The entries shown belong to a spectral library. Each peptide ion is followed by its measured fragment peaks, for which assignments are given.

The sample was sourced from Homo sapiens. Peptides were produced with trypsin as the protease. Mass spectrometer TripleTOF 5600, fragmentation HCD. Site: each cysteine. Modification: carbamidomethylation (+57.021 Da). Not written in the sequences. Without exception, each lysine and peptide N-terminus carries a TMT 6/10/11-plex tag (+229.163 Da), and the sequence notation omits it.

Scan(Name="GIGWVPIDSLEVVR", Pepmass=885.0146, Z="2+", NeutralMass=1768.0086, data=[(110.071, 90), (116.071, 54), (120.081, 76), (136.075, 50), (158.092, 95, "y(1)-NH3"), (159.092, 97, "imm(W)"), (171.149, 59), (173.129, 103, "internal-SL-CO"), (173.149, 71), (175.119, 479, "y(1)"), (178.328, 259), (178.348, 107), (183.149, 280, "internal-PI-CO"), (186.153, 131), (188.159, 62), (201.123, 145, "internal-SL"), (211.144, 115, "internal-PI"), (229.167, 47), (230.170, 999, "cleaved tag"), (243.134, 61, "internal-LE"), (244.109, 64, "internal-GW"), (248.181, 93), (257.161, 106, "y(2)-NH3"), (259.197, 118, "a(1)"), (274.188, 72, "y(2)"), (287.193, 499, "b(1)"), (298.142, 82), (315.261, 194), (326.172, 332, "internal-PID"), (330.167, 169, "internal-SLE"), (343.255, 260), (356.230, 57, "y(3)-NH3"), (372.283, 306, "a(2)"), (373.257, 129, "y(3)"), (376.277, 90), (395.194, 116), (400.277, 230, "b(2)"), (413.205, 144, "internal-PIDS"), (414.293, 165), (429.238, 52, "internal-IDSL"), (457.300, 561, "b(3)"), (460.269, 52), (498.295, 69), (508.282, 56), (526.285, 48), (615.385, 616, "y(5)"), (643.380, 470, "b(4)"), (655.334, 109, "internal-PIDSLE"), (702.418, 444, "y(6)"), (714.456, 125, "a(5)"), (742.449, 397, "b(5)"), (755.402, 48), (792.400, 55), (817.445, 50, "y(7)"), (927.533, 51), (949.522, 60), (1020.501, 62), (1027.586, 172, "y(9)"), (1028.590, 185, "y(9) 13C"), (1059.554, 48), (1369.762, 54, "y(12)"), (1371.660, 113), (1571.781, 90), (1614.912, 142)])
Assignment confidence: 99%

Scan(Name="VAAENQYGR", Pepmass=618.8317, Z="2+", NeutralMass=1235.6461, data=[(109.002, 20), (109.386, 21), (110.071, 69), (112.087, 47, "imm(R-NH3)"), (115.087, 35, "internal-AA-CO"), (116.070, 40), (119.540, 25), (136.076, 229, "imm(Y)"), (143.081, 56, "internal-AA"), (146.879, 31), (150.961, 27), (158.092, 154, "y(1)-NH3"), (158.137, 24), (171.076, 35), (172.108, 45), (173.150, 93), (175.119, 311, "y(1)"), (176.159, 37), (178.337, 364), (180.466, 31), (186.153, 108), (198.088, 42), (215.115, 109, "y(2)-NH3"), (226.083, 122), (230.171, 999, "cleaved tag"), (232.141, 61, "y(2)"), (243.110, 82, "internal-NQ"), (248.181, 124), (294.563, 36), (301.245, 254, "a(1)"), (329.240, 311, "b(1)"), (337.115, 48), (345.199, 41), (376.277, 43), (378.178, 70, "y(3)-NH3"), (395.206, 81, "y(3)"), (400.278, 258, "b(2)"), (403.198, 41), (471.315, 334, "b(3)"), (514.231, 46), (523.264, 66, "y(4)"), (548.280, 43), (554.316, 46), (572.369, 65), (600.359, 366, "b(4)"), (610.389, 49), (637.311, 176, "y(5)"), (686.412, 52, "a(5)"), (714.403, 253, "b(5)"), (731.431, 109), (766.355, 63, "y(6)"), (814.462, 64, "a(6)"), (837.395, 131, "y(7)"), (842.460, 133, "b(6)"), (891.401, 49, "y(8)-NH3"), (908.428, 323, "y(8)"), (960.506, 40), (1007.499, 114), (1062.637, 57), (1064.526, 136), (1065.511, 44), (1079.658, 92), (1081.548, 762)])
Assignment confidence: 99%

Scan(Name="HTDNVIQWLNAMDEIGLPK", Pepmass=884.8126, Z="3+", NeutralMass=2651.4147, data=[(110.071, 198, "imm(H)"), (120.081, 67), (132.081, 39), (136.076, 29), (158.093, 43, "internal-NA-CO"), (159.092, 359, "imm(W)"), (175.119, 65), (175.156, 40), (178.328, 119), (178.348, 41), (186.087, 48, "internal-NA"), (188.160, 47), (227.103, 29), (228.134, 40, "internal-LN"), (230.170, 756, "cleaved tag"), (242.150, 42, "internal-IQ"), (245.077, 48, "internal-DE"), (247.074, 34, "internal-MD"), (248.181, 233), (272.176, 40, "internal-WL-CO"), (292.156, 44, "b(3)(2+)"), (299.174, 46, "internal-LNA"), (300.171, 33, "internal-WL"), (301.208, 35), (301.245, 39), (317.205, 36), (329.239, 37), (339.236, 30, "a(1)"), (340.664, 40, "b(4)-NH3(2+)"), (349.178, 210, "b(4)(2+)"), (367.230, 122, "b(1)"), (376.202, 50), (376.277, 254, "y(1)"), (384.714, 144), (386.260, 31), (398.712, 202, "b(5)(2+)"), (414.291, 40), (455.255, 45, "b(6)(2+)"), (468.278, 41, "b(2)"), (473.329, 999, "y(2)"), (519.285, 56, "b(7)(2+)"), (548.796, 37), (562.795, 63), (583.304, 228, "b(3)"), (586.411, 48, "y(3)"), (612.325, 41, "b(8)(2+)"), (612.825, 50, "b(8)(2+) 13C"), (630.370, 36), (643.434, 156, "y(4)"), (647.358, 43), (669.364, 34), (697.348, 424, "b(4)"), (756.518, 45, "y(5)"), (759.407, 83), (768.421, 250, "a(5)"), (796.416, 429, "b(5)"), (844.482, 28), (881.496, 49), (909.499, 309, "b(6)"), (926.502, 49), (987.520, 218), (1009.563, 47, "a(7)"), (1037.555, 252, "b(7)"), (1612.813, 29)])
Assignment confidence: 99%